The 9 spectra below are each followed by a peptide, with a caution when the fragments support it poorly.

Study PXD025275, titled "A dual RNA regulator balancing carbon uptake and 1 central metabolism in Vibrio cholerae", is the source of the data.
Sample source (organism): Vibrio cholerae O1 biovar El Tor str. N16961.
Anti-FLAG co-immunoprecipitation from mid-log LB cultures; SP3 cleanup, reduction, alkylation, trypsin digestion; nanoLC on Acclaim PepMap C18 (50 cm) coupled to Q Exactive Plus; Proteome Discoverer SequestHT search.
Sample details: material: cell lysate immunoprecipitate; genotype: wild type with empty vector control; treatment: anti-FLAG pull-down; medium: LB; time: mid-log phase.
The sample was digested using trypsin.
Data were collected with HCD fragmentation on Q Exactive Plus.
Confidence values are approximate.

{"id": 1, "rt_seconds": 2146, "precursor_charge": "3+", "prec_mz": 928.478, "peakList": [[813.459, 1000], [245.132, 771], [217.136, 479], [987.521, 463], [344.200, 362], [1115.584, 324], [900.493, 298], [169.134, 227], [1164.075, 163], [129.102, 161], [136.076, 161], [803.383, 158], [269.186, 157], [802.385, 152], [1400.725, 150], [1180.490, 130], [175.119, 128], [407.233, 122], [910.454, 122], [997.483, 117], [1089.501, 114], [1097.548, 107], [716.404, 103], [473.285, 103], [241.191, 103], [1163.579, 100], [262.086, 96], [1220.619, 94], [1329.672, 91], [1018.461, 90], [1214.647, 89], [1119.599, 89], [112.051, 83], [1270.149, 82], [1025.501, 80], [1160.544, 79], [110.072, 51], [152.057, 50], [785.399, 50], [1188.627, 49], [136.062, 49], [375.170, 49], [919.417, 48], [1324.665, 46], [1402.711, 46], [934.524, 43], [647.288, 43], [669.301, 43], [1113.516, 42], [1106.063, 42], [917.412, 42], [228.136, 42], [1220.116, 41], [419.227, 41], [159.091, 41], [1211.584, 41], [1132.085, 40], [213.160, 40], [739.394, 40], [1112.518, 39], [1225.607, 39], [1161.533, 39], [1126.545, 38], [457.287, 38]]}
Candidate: IMVIDSIQVM[Oxidation]HVADVQSSPGSVAQVR via the M+1 peak
Conf.: leaning
Competing matches: IMVIDSIQVMH[Oxidation]VADVQSSPGSVAQVR via the M+1 peak (doubtful)
Same sequence; the site is what is uncertain.
Peak identities for the leading candidate: y8+ at 813.459, b2+ at 245.132, a2+ at 217.136, y10+ at 987.521, b3+ at 344.200, y11+ at 1115.584, b8+ at 900.493, y22++ isotope at 1164.075, y14+ at 1400.725, y1+ at 175.119, y8++ at 407.233, y19-NH3++ at 997.483, y7+ at 716.404, y4+ at 473.285, y22++ at 1163.579, y23++ isotope at 1220.619, y13+ at 1329.672, y12+ at 1214.647, b19-NH3++ at 1025.501, H immonium at 110.072, QVM[Oxidation] internal at 375.170, QV internal at 228.136, y23++ at 1220.116, VI internal at 213.160, b4+ at 457.287

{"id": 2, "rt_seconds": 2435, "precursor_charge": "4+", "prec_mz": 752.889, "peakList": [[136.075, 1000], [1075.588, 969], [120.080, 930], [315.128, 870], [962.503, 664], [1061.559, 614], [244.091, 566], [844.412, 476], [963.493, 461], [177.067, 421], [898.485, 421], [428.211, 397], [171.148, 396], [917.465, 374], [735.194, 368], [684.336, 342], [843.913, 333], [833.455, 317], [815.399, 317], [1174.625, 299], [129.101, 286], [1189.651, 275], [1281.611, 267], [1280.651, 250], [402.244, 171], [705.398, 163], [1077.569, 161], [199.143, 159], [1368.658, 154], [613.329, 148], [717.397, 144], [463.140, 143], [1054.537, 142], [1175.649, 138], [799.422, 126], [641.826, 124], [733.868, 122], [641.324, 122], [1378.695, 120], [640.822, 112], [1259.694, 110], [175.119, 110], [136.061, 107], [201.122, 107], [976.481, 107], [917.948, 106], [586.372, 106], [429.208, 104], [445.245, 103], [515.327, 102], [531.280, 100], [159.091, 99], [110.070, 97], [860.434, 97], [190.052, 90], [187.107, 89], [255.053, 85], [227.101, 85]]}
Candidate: VVTEDRVVYLFGYVSPEHAEMAIGVAR via the M+1 peak
Conf.: confident
Peak identities: Y immonium at 136.075, F immonium at 120.080, b9+ at 1061.559, y16++ isotope at 844.412, b8+ at 898.485, a2+ at 171.148, y9+ at 917.465, y13++ at 684.336, y16++ at 843.913, y15++ at 815.399, b10+ at 1174.625, y12+ at 1280.651, y4+ at 402.244, b2+ at 199.143, y7+ at 717.397, y10+ at 1054.537, b7+ at 799.422, y12++ 2nd isotope at 641.826, y14++ at 733.868, y12++ isotope at 641.324, y12++ at 640.822, y1+ at 175.119, VT internal at 201.122, y6+ at 586.372, y5+ at 515.327, b9++ at 531.280, H immonium at 110.070, y23+++ at 860.434, VS internal at 187.107, PE internal at 227.101

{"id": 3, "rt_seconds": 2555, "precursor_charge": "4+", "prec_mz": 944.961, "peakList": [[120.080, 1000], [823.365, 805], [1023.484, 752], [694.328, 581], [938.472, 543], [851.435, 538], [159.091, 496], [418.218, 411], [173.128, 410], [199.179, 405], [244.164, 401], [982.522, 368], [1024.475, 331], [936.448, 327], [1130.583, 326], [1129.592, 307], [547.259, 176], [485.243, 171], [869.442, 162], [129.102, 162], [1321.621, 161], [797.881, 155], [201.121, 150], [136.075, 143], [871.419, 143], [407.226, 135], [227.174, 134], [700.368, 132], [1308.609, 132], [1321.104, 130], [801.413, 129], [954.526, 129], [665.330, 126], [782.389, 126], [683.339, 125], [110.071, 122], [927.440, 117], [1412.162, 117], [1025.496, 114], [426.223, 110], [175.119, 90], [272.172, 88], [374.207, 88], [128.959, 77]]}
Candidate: LIM[Oxidation]EQVYLHYYENSIHFSAIDGISLEFEGWR via the M+1 peak
Conf.: leaning
Peak identities: F immonium at 120.080, y6+ at 823.365, y8+ at 1023.484, y5+ at 694.328, W immonium at 159.091, y3+ at 418.218, SI-CO internal at 173.128, a2+ at 199.179, y7+ at 936.448, y4+ at 547.259, b4-H2O+ at 485.243, SI internal at 201.121, Y immonium at 136.075, b2+ at 227.174, y11+ at 1308.609, H immonium at 110.071, b24-NH3++ at 1412.162, b16++ at 1025.496, y1+ at 175.119, b3+ at 374.207

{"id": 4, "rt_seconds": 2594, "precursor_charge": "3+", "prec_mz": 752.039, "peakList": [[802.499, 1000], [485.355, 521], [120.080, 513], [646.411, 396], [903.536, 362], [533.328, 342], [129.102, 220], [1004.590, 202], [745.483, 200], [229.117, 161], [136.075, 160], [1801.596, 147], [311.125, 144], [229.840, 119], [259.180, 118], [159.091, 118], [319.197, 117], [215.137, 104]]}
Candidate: SGNDN[Deamidated]GWFAIDATTGVITLTAK via the M+1 peak
Conf.: leaning
Competing matches: SGN[Deamidated]DNGWFAIDATTGVITLTAK via the M+1 peak (doubtful)
Peak identities for the leading candidate: y8+ at 802.499, F immonium at 120.080, y6+ at 646.411, y9+ at 903.536, y5+ at 533.328, y1-H2O+ at 129.102, y10+ at 1004.590, y7+ at 745.483, ID internal at 229.117, W immonium at 159.091, y3+ at 319.197, IT internal at 215.137

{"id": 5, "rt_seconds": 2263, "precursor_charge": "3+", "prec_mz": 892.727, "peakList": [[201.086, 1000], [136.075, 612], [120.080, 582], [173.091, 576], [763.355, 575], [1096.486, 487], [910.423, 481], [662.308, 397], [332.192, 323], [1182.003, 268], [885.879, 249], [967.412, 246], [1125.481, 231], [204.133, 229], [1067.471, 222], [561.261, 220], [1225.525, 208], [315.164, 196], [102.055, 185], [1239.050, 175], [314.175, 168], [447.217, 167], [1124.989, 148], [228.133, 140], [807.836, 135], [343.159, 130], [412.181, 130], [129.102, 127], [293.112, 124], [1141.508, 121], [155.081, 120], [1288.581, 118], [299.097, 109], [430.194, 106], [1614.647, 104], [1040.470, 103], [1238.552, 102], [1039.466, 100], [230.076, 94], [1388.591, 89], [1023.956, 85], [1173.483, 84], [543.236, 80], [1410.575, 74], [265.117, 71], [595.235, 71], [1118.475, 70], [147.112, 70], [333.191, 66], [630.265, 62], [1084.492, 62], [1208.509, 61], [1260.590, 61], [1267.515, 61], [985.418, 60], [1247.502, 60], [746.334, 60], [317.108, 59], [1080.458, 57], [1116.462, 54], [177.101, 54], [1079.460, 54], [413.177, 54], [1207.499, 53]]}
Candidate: none found

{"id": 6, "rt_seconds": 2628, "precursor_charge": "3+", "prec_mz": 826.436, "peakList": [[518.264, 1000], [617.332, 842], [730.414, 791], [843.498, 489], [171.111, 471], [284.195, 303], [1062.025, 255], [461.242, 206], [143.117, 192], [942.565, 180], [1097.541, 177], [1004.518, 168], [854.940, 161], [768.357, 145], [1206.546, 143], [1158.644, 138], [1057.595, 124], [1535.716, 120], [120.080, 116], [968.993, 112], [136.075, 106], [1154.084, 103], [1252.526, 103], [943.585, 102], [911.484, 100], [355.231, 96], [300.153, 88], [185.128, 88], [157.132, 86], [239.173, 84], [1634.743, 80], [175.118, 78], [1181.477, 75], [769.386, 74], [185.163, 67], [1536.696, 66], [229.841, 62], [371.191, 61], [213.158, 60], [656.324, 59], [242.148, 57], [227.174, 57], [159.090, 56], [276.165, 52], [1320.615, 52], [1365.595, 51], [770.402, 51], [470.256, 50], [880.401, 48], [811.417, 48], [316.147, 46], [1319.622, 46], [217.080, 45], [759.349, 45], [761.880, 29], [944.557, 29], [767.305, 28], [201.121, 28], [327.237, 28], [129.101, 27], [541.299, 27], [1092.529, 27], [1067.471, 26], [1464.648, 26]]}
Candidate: VALADADLSVNDITDVILVGGQTR and a sodium ion in place of a proton (+21.982 Da), position not fixed by the fragments
Conf.: fairly confident
Peak identities: y5+ at 518.264, y6+ at 617.332, y7+ at 730.414, y8+ at 843.498, b2+ at 171.111, b3+ at 284.195, y20++ at 1062.025, y4+ at 461.242, a2+ at 143.117, y9+ at 942.565, y21++ at 1097.541, y19++ at 1004.518, y16++ at 854.940, b12+ at 1206.546, y11+ at 1158.644, y10+ at 1057.595, b15+ at 1535.716, y18++ at 968.993, y22++ at 1154.084, y17++ at 911.484, b4+ at 355.231, LAD internal at 300.153, AL internal at 185.128, AL-CO internal at 157.132, y1+ at 175.118, VI-CO internal at 185.163, ALAD internal at 371.191, VI internal at 213.158, b7+ at 656.324, IL internal at 227.174, y2+ at 276.165, b13+ isotope at 1320.615, b5+ at 470.256, y15++ at 811.417, DLS internal at 316.147, b13+ at 1319.622, TD internal at 217.080, LS internal at 201.121, a4+ at 327.237, b6+ at 541.299

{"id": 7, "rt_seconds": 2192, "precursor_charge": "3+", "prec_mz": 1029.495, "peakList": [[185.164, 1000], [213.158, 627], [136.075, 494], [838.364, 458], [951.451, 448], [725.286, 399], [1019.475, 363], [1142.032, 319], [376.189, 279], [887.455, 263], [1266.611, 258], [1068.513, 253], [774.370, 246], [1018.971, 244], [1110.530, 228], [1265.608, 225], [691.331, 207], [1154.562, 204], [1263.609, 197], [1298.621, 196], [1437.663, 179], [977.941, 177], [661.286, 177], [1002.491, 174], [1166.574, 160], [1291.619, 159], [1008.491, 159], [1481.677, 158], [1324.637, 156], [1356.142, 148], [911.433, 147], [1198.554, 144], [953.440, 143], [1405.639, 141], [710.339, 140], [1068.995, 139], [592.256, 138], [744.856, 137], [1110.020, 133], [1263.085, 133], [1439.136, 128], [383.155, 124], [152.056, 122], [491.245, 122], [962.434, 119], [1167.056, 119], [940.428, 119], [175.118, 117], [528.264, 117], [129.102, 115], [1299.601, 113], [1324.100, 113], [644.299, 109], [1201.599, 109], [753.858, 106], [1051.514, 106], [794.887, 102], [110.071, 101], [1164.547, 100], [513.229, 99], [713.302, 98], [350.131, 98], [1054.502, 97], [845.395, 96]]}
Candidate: none found

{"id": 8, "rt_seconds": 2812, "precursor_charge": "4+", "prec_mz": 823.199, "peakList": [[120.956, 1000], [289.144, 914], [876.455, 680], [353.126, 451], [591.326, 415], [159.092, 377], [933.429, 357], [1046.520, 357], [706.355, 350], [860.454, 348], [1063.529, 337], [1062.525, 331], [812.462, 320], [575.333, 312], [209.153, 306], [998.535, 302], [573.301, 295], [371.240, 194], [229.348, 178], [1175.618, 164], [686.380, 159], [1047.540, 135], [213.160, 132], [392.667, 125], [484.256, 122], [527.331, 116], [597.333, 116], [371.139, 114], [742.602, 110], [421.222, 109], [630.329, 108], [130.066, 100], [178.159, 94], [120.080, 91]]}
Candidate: QETMQTTLIVLAVSIVMALALWGIDGIM[Oxidation]VR via the M+1 peak
Conf.: fairly confident
Peak identities: y8+ at 876.455, y5+ at 591.326, W immonium at 159.092, b8+ at 933.429, b9+ at 1046.520, y6+ at 706.355, y9+ isotope at 1063.529, y9+ at 1062.525, y8-CH4SO+ at 812.462, y9-CH4SO+ at 998.535, y10+ at 1175.618, y5-CH4SO+ at 527.331, y3+ at 421.222

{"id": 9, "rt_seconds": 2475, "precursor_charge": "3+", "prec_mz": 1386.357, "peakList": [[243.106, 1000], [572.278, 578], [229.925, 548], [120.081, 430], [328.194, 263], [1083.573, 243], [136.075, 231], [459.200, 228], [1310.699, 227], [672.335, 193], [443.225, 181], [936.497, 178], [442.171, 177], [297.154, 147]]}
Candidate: GANLSFVNYSEGNTLVDLGAANFSNTSTVQFGLFNKTEK via the M+2 peak
Conf.: tentative
Peak identities: b3+ at 243.106, b6-H2O+ at 572.278, F immonium at 120.081, y9+ at 1083.573, Y immonium at 136.075, y11+ at 1310.699, b7-NH3+ at 672.335, b5+ at 443.225